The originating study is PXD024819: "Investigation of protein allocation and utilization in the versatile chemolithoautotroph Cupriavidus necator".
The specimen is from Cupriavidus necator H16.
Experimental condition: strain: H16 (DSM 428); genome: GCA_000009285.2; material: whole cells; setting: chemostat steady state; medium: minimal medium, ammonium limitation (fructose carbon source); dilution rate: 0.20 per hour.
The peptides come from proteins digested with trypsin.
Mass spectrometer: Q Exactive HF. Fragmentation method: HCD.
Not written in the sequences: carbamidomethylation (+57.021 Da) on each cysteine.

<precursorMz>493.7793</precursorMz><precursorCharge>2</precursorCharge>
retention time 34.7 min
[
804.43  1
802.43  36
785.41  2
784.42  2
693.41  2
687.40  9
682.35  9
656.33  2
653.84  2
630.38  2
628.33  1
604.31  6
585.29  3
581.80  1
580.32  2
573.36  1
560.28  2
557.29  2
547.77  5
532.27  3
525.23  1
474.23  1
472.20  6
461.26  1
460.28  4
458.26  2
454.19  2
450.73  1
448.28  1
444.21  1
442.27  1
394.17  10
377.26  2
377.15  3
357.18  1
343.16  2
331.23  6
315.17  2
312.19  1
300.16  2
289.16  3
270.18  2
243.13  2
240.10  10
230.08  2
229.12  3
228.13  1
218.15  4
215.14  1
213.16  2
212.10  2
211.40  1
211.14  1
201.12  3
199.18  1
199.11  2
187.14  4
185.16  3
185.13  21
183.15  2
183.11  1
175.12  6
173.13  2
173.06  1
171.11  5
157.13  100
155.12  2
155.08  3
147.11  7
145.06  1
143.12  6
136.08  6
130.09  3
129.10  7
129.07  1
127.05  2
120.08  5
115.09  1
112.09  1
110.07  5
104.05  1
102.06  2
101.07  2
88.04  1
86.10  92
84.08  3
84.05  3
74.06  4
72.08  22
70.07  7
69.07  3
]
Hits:
1. AGLDIDAALK (95%)
Mods: none; Chemical formula: C43H75N11O15; Monoisotopic mass: 985.5444 Da; Precursor error: -0.4 ppm; Matched intensity: 26%; Backbone bonds with an ion: 6 of 9; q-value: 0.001; Protein's organism: Cupriavidus necator; Measured neutral mass: 985.544 Da; Residues the ladder does not order: L3-D4, I5-D6, A8-L9
Assigned peaks: 86.10 (imm L/I), 129.10 (y1-H2O), 147.11 (y1), 331.23 (y3), 84.08 (imm K-NH3), 585.29 (b6), 130.09 (y1-NH3), 630.38 (y6), 300.16 (IDA internal), 101.07 (a2), 656.33 (b7), 557.29 (a6), 458.26 (y9(2+)), 357.18 (b4), 129.07 (b2), 88.04 (imm D), 628.33 (a7)